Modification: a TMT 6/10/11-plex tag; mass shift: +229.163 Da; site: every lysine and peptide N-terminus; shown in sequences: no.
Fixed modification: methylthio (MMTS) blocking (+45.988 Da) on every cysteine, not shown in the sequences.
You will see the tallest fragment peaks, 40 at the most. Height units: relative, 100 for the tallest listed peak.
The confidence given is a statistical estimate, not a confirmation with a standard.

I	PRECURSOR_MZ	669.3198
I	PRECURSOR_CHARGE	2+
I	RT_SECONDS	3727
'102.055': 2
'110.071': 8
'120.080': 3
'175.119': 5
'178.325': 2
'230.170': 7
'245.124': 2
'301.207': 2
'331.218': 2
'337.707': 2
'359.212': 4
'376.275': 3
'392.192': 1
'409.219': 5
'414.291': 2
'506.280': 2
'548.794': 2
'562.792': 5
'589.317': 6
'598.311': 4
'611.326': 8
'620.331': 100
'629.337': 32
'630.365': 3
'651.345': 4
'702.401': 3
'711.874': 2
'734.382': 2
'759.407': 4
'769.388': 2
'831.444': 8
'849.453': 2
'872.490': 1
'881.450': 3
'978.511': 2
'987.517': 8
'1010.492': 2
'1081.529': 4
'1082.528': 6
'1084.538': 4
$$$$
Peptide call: EFT[+79.9663]LEFSR (very strong)
Formula: C55[13C]4H90N12[15N]O20P; Theoretical neutral mass: 1336.6267 Da; Precursor mass error: -1.3 ppm; Explained intensity: 60%
What each peak is:
y1	175.12
y3	409.22
y5	651.35
b1	359.21
b2	506.28
y2-NH3	245.12
y3-NH3	392.19
y6-H3PO4	734.38
y7-H3PO4	881.45
b3-H3PO4	589.32
b4-H3PO4	702.40
b5-H3PO4	831.44
b6-H3PO4	978.51
a1	331.22
precursor-H3PO4++	620.33
Imm-E	102.06
Imm-F	120.08
whole tag	230.17

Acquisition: The specimen is from Mus musculus. Recorded for this sample: strain: C57BL/6J; material: quadriceps muscle; extract: TiO2 phosphopeptide enrichment (acetyl-lysine flow-through); sex: female; mixed groups: young, aged, aged + Corylin, pooled reference. The proteins underwent trypsin digestion. The instrument used was Orbitrap Fusion Lumos.